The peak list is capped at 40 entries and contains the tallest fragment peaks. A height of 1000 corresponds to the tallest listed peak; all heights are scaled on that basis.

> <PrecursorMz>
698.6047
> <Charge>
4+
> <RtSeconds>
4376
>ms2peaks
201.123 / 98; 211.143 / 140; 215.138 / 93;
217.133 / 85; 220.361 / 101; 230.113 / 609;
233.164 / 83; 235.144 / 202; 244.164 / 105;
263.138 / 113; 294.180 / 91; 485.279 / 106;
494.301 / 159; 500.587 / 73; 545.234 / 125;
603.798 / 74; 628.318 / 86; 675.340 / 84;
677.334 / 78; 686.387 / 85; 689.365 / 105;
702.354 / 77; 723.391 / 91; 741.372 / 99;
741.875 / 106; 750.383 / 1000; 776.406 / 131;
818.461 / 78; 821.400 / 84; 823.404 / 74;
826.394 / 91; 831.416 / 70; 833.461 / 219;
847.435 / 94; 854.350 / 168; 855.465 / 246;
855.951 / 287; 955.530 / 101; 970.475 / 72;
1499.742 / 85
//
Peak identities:
294.180: y2 +FK
818.461: y7
955.530: y8 +H
628.318: y11++ +GQD
1499.742: y13 +PF
750.383: y13++
500.587: y13+++
855.465: y15++ +PI
263.138: b2 +VY
741.372: y13-H2O++
741.875: y13-NH3++
854.350: b7-H2O
235.144: a2
211.143: int PL
545.234: int PFGQD
First choice: VYETYESPLPIPFGQDHGPLKEFK
Estimated confidence: 90%
Molecular formula: C132H191N29O38; Precursor error: -0.3 ppm; Intensity explained: 46%; Cleavages seen: 7 of 23; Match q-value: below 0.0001; From protein: tRNA-splicing endonuclease subunit Sen2 (TSEN2, Q8NCE0); Location: 15-38; Organism: Homo sapiens

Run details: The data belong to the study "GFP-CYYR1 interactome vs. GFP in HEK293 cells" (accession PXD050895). Sampled organism(s): Homo sapiens. Experimental condition: strain: HEK293; material: cell lysate; extract: GFP-Trap affinity pull-down. The sample was digested using trypsin. The fragmentation method was HCD, and the measurements were made on Q Exactive HF-X.